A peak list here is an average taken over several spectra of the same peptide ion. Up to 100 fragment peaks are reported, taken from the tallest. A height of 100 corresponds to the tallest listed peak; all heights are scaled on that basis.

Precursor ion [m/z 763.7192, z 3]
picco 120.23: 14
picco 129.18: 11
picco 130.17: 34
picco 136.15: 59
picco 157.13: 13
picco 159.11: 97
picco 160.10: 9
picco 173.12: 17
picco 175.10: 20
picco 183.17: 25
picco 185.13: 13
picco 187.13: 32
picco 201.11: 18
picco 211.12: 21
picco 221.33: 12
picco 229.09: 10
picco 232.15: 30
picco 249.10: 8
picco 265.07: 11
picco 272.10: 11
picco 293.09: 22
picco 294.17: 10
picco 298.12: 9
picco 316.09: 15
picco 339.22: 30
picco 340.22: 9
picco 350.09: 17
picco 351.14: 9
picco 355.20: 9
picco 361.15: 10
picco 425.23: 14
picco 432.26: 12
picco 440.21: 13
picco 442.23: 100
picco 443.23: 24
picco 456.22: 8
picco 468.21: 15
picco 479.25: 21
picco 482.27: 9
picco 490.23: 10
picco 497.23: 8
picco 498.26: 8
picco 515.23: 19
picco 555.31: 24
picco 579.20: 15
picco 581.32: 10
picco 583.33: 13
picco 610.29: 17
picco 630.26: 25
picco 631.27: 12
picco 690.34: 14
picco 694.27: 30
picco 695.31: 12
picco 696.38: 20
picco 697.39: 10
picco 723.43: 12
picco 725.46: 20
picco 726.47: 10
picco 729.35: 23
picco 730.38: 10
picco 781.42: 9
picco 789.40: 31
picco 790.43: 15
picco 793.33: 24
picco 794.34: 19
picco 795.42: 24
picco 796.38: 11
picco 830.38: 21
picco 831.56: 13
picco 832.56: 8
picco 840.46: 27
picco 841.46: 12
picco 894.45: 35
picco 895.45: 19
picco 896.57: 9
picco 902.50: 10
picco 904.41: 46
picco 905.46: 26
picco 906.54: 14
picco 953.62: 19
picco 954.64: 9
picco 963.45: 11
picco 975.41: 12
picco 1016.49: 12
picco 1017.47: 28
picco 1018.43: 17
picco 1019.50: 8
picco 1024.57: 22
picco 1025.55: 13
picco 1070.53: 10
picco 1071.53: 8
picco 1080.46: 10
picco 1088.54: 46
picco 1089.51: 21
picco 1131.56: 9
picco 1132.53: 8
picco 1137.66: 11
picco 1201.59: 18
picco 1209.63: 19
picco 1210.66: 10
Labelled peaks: 175.10: y1 +R, 232.15: y2 +G, 361.15: y3 +E, 432.26: y4 +A, 579.20: y5 +M(+15.99), 694.27: y6 +D, 793.33: y7 +V, 1080.46: y9 +WT, 904.41: y16(2+), 1088.54: y20(2+), 211.12: b2 +LP, 425.23: b4 +LT, 482.27: b5 +G, 581.32: b6 +V, 696.38: b7 +D, 795.42: b8 +V, 1209.63: b12, 157.13: y1-18, 789.40: b15-18(2+), 183.17: a2, 894.45: y8 or b9, 159.11: imm(W), 695.31: y6 13C, 697.39: b7 13C, 796.38: b8 13C, 1210.66: b12 13C
Top candidate: LPLTGVDVVSLDWTVDM(+15.99)AEGR
Probability: 99%
Not ruled out: none
Modified residues: oxidation on M17
Theoretical neutral mass: 2288.1358 Da
Share of listed intensity explained: 33%

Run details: The sample derives from Zea mays. Fragmentation | HCD. Low-resolution MS/MS; allow 0.5 m/z on fragment masses.